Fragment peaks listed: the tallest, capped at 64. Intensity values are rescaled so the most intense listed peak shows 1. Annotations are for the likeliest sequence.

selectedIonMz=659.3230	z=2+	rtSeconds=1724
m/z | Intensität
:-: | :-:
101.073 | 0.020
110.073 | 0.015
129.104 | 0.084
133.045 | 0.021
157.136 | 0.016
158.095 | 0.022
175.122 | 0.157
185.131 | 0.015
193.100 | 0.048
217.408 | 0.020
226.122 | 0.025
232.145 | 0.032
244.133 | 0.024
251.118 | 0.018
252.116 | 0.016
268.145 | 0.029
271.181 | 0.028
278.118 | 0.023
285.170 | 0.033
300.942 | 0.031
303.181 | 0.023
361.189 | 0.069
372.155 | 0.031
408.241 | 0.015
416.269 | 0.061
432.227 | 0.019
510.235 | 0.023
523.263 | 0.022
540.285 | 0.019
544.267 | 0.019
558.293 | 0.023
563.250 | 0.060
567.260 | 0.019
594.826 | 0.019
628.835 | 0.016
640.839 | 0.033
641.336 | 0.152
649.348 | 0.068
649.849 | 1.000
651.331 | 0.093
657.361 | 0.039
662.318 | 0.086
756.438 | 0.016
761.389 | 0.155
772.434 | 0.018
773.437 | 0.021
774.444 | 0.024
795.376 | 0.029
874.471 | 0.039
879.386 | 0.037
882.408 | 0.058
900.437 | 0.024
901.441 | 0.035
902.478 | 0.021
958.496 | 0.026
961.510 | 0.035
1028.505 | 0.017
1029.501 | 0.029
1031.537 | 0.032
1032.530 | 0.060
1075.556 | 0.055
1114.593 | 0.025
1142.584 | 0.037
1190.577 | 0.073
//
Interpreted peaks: 175.122: y1+ +R, 303.181: y2+ +Q, 432.227: y3+ +E, 795.376: y6+ +FTD, 882.408: y7+ +S, 510.235: y8++ +H, 567.260: y9++ +N, 185.131: b2+ +AL, 158.095: y1-NH3+, 285.170: y2-H2O+, 157.136: a2+, 271.181: a3+, 101.073: immonium Q, 110.073: immonium H
Proposed sequence: ALNHSFTDEQR
Confidence: fairly confident, 90%
Other candidates: nothing close
Modifications: none
Calculated monoisotopic mass: 1316.6109 Da
Precursor error: +15.6 ppm
Explained intensity: 14%
Cleavages seen: 7 of 10
Protein: Coproporphyrin III ferrochelatase (hemH, A0A2X0R689)
Position in protein: 162-172
Taxon: Brochothrix thermosphacta
Neutral mass: 1316.631 Da
Residues whose order the peaks leave open: A1-L2, F6-D8
Further peaks fit a co-eluting peptide: KDNSIVVSDEGR [z=2] - 232.145: y2+, 244.133: b2+, 361.189: y3+, 558.293: b5+, 563.250: y5+, 662.318: y6+, 756.438: b7+, 761.389: y7+, 874.471: y8+, 958.496: b9+, 961.510: y9+, 1075.556: y10+, 1190.577: y11+

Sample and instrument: Sample details: material: bacterial cells; medium: meat simulation medium; time: exponential growth phase. The protease here was trypsin. The instrument was Q Exactive HF-X, and the fragmentation method was HCD.